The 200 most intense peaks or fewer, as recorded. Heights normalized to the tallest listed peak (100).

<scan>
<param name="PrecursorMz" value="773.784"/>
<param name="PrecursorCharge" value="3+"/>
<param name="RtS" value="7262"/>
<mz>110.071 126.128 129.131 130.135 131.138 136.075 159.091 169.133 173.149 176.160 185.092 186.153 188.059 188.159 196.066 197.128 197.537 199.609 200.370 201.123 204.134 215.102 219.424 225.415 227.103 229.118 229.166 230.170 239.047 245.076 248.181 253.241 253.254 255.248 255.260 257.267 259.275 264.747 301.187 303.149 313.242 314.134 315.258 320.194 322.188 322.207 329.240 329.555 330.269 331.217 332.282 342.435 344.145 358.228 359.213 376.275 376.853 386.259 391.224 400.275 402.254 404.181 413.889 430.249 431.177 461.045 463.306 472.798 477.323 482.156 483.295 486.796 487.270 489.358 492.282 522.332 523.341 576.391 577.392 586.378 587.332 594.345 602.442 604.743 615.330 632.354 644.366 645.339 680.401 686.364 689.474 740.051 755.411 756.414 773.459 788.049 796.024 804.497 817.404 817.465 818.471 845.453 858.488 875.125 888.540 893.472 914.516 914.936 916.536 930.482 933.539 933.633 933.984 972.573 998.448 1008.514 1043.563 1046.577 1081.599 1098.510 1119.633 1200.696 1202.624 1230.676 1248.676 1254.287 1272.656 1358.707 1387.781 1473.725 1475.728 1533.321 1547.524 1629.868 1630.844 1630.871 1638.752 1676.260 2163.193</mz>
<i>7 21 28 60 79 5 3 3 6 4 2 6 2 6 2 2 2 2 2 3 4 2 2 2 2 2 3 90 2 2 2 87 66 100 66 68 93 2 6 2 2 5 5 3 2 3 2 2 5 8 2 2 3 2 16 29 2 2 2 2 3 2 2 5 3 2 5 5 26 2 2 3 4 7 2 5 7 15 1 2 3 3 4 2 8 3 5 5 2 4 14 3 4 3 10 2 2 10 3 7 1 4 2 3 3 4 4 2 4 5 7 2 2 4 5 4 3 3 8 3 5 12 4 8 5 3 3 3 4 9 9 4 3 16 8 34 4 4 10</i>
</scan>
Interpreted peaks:
126.128  reporter ion
129.131  reporter ion
130.135  reporter ion
131.138  reporter ion
230.170  cleaved tag
331.217  a1
344.145  int VED
359.213  b1
376.275  y1
402.254  a2
430.249  b2
431.177  int SVED
477.323  y2
486.796  b5²⁺
487.270  b3
576.391  y3
577.392  y3 isotope
586.378  int K(+229.16)VE
587.332  a4
615.330  b4
644.366  b8²⁺
689.474  y4
804.497  y5
933.539  y6
972.573  b5
1119.633  y8
1200.696  b7
1230.676  y9-H2O
1248.676  y9
1630.871  b11
Candidates:
#1 (+229.16)-EAGQK(+229.16)VESVEDLVTK(+229.16) 99%
Formula: C93[13C]12H178N21[15N]3O33 | Bond coverage: 14 of 14 | Protein match: Electron transfer flavoprotein subunit beta (MGAL_10B014513, A0A8B6FWX7) | Residues the ladder does not order: none

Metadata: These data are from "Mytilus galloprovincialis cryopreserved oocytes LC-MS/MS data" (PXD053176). Taxonomy: Mytilus galloprovincialis. Experimental condition: material: oocytes; multiplexed conditions: seawater control, DMSO 1.5 M, ethylene glycol 1.5 M, each cryoprotectant with flash freezing or monitored slow freezing; fraction: 3. Proteins were digested with trypsin. Instrument = LTQ Orbitrap Elite.